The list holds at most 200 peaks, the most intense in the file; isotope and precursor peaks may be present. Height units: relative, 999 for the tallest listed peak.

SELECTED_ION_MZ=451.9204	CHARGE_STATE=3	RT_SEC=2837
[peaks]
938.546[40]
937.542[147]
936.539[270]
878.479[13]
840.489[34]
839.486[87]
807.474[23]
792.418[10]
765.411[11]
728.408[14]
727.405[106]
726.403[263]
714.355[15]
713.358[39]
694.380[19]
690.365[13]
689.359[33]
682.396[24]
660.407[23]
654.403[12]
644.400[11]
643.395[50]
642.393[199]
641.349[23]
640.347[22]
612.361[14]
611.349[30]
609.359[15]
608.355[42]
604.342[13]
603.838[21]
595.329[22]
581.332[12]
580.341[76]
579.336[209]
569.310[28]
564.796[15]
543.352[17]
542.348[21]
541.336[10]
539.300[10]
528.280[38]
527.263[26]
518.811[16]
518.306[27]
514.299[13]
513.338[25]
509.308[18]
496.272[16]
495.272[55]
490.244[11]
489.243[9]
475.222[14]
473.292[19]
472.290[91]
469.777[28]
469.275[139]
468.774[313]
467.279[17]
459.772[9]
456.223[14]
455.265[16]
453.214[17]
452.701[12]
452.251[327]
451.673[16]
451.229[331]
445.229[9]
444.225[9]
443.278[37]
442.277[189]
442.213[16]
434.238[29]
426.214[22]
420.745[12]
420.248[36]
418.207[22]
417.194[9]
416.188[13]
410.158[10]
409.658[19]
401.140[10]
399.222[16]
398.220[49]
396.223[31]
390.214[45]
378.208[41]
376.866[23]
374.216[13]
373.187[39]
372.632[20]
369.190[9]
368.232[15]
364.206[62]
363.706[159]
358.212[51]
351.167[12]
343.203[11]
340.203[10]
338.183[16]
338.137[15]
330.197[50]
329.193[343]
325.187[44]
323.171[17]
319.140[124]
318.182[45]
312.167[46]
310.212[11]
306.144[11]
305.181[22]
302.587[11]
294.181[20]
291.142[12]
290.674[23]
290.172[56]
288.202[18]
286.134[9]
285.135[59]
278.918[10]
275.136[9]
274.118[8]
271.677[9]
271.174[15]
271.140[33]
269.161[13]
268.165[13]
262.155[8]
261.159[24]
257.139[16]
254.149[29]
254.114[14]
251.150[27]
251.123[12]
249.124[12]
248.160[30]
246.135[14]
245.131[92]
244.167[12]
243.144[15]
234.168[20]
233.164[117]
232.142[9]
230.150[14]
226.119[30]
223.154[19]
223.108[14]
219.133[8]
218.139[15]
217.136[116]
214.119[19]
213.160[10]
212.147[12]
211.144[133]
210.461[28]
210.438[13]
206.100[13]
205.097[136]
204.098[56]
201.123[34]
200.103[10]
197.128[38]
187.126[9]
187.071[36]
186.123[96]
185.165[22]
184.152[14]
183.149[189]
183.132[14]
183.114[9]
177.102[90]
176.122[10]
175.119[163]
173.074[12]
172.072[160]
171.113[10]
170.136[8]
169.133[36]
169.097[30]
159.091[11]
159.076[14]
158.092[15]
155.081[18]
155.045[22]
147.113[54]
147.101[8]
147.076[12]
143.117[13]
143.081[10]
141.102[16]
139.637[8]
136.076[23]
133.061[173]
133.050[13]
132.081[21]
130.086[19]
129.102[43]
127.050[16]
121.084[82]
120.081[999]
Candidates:
1. FGNVPIFHIPGR (99%)
PTMs: none | Chemical formula: C65H96N18O14 | Error: +3.0 ppm | Matched intensity: 62% | Cleavages seen: 11 of 11 | Source protein: Pre-mRNA-splicing factor ATP-dependent RNA helicase PRP16 (DHX38, Q92620) | Precursor neutral mass: 1352.739 Da | Cleavage: one end was not made by the enzyme
Assignments:
ion	m/z
immonium F	120.081
y3	329.193
y8(2+)	468.774
y8	936.539
y6	726.403
y5	579.336
y4	442.277
internal PI-CO	183.149
y1	175.119
internal GN	172.072
y6(2+)	363.706
y8 M+1	937.542
y8(2+) M+1	469.275
b2	205.097
internal PI	211.144
b3	319.140
internal IF-CO	233.164
y6 M+1	727.405
internal NV-CO	186.123
a2	177.102
y7	839.486
immonium F M+1	121.084
y5 M+1	580.341
y6(2+) M+1	364.206
internal FH	285.135
y5(2+)	290.172
internal PIFH	495.272
internal PIF	358.212
y3 M+1	330.197
internal IFH	398.220
y3-NH3	312.167
a4	390.214
internal PIFHI	608.355
y8 M+2	938.546
internal VP	197.128
y4 M+1	443.278
internal VP-CO	169.133
y7(2+)	420.248
y7 M+1	840.489
internal GNV	271.140
y8(2+) M+2	469.777
y9(2+)	518.306
internal HI	251.150
internal IF	261.159
y5(2+) M+1	290.674
b4	418.207
y11-NH3(2+)	595.329
y11(2+)	603.838
internal IF-CO M+1	234.168
internal HI-CO	223.154
internal NV	214.119
internal PG	155.081
internal PIFH M+1	496.272
internal FH-CO	257.139
internal IFH M+1	399.222
y9(2+) M+1	518.811
y1-NH3	158.092
internal PIFHI M+1	609.359
internal PI-CO M+1	184.152
y6 M+2	728.408
b2 M+1	206.100
y11(2+) M+1	604.342
internal IPG	268.165
internal PI M+1	212.147
y7(2+) M+1	420.745
a3	291.142
internal GN M+1	173.074
internal VPI	310.212
y1 M+1	176.122
y2	232.142
internal NV-CO M+1	187.126
internal VP-CO M+1	170.136

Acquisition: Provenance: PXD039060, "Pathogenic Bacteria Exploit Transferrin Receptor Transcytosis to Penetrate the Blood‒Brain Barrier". Organism(s): Homo sapiens. The study asks how meningitis-causing bacteria (NMEC, GBS and SPN) cross the blood-brain barrier, testing whether bacteria-containing vesicles fuse with transferrin receptor vesicles to allow transcytosis in human brain microvascular endothelial cells. Bacteria-containing vesicles were isolated magnetically from infected cells for proteomic analysis. Proteolysis was carried out with trypsin. Precursors were fragmented using HCD; instrument: Q Exactive HF.